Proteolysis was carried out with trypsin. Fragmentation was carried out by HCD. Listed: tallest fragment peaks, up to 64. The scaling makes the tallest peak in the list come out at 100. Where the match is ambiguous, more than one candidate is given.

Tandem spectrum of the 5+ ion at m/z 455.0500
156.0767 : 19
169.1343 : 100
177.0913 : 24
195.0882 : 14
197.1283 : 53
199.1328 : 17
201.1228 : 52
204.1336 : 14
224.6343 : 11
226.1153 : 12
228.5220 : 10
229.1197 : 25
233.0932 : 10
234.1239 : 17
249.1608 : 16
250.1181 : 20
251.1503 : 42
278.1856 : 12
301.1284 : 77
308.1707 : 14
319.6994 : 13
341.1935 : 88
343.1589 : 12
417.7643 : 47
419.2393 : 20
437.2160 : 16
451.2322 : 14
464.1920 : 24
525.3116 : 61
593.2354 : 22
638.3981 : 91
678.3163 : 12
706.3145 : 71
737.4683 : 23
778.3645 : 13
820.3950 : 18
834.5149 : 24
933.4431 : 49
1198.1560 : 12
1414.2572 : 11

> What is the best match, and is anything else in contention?
* YHYELLNYIDLPVLAIHGK - high

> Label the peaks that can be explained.
169.13 int PV-28, 195.09 int HG, 197.13 int PV, 201.12 int ID-28, 204.13 y2, 229.12 int ID, 251.15 int IH, 301.13 b2, 308.17 int IHG, 319.70 y6^2+, 341.19 y3, 417.76 y8^2+, 464.19 b3, 525.31 y5, 593.24 b4, 638.40 y6, 706.31 b5, 737.47 y7, 834.51 y8, 933.44 b7

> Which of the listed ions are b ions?
b2, b3, b4, b5 and b7.